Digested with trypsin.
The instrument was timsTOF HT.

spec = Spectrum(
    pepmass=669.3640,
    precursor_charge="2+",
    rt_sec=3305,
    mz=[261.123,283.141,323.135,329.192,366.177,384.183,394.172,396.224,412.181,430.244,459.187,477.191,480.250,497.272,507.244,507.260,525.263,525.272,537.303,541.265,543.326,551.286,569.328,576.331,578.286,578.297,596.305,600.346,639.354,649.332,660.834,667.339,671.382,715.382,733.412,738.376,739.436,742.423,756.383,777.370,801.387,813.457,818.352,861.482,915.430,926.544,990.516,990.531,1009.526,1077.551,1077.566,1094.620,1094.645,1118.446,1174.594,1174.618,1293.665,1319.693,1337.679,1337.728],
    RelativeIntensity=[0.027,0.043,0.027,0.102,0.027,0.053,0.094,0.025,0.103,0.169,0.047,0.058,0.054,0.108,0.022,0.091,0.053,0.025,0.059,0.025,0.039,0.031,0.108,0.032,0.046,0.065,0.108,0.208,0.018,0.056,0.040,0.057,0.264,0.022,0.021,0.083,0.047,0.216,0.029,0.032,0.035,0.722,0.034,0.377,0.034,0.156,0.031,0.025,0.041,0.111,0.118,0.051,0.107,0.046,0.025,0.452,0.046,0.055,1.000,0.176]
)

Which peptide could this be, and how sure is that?
EGGPALAAAGLTPGR
Confidence: 99%

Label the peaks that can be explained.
{"283.141": "GGPA internal", "323.135": "b4-H2O", "329.192": "y3", "394.172": "b5-H2O", "412.181": "b5", "430.244": "y4", "497.272": "a6", "507.260": "b6-H2O", "525.263": "b6", "543.326": "y5", "576.331": "y13++", "578.297": "b7-H2O", "596.305": "b7", "600.346": "y6", "649.332": "b8-H2O", "667.339": "b8", "671.382": "y7", "738.376": "b9", "742.423": "y8", "813.457": "y9", "926.544": "y10", "1009.526": "b12", "1094.620": "y12"}

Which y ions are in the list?
y3, y4, y5, y6, y7, y8, y9, y10, y12 and y13.

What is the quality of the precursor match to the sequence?
Theoretical m/z = 669.3622, thus error = +2.6 ppm.